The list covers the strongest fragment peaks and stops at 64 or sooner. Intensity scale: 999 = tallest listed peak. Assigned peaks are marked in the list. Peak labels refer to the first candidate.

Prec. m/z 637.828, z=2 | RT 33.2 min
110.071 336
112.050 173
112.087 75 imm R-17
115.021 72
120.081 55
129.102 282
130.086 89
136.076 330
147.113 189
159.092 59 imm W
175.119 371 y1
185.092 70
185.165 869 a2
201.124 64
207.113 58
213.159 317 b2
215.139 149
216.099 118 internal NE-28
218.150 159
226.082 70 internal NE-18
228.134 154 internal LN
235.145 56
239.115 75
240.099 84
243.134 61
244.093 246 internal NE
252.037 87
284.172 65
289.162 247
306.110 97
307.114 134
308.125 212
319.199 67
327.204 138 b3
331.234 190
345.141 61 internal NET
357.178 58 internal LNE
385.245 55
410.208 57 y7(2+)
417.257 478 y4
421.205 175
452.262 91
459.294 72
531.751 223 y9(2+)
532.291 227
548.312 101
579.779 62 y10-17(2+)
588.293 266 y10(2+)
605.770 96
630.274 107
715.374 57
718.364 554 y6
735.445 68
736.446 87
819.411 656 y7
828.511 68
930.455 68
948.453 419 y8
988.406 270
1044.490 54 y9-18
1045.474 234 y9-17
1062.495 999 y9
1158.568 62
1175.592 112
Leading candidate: VLNETWDGGKR, probability 99%
Elemental formula: C55H87N17O18
Calculated monoisotopic mass: 1273.6415 Da
Intensity explained: 56%
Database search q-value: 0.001
Order not fixed by the main ion series: W6-D7, G8-K10

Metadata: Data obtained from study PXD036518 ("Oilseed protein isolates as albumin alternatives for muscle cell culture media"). The protein sample was treated with trypsin for digestion. Data were collected with HCD fragmentation on Orbitrap Exploris 480.